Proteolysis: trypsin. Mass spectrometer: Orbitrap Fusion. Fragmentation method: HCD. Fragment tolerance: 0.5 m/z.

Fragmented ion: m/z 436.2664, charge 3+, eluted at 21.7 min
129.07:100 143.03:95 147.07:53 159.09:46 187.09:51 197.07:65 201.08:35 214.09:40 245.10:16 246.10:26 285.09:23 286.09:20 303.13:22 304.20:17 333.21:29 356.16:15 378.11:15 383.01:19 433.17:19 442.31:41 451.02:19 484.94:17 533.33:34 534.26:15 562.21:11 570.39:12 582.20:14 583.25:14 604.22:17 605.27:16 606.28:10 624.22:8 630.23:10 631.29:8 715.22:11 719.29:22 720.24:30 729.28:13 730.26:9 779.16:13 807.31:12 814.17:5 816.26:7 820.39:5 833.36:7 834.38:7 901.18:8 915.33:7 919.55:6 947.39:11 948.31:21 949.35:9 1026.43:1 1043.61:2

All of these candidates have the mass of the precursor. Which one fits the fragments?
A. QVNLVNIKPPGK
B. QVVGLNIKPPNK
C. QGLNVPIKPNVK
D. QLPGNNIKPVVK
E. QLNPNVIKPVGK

D, namely QLPGNNIKPVVK. Matched b and y ions stand at 1 for A, 3 for B, 3 for C, 9 for D and 6 for E.

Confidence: 99%
Identified fragments: y1 +K (147.07); y2 +V (246.10); y4 +PV (442.31); y5 +K (570.39); y9²⁺ (484.94); y10²⁺ +P (533.33); y10³⁺ (356.16); b6 (624.22); b8²⁺ +IK (433.17); y1-H2O (129.07); b4-H2O (378.11); b7-H2O (719.29); b10-H2O (1043.61); a2 (214.09)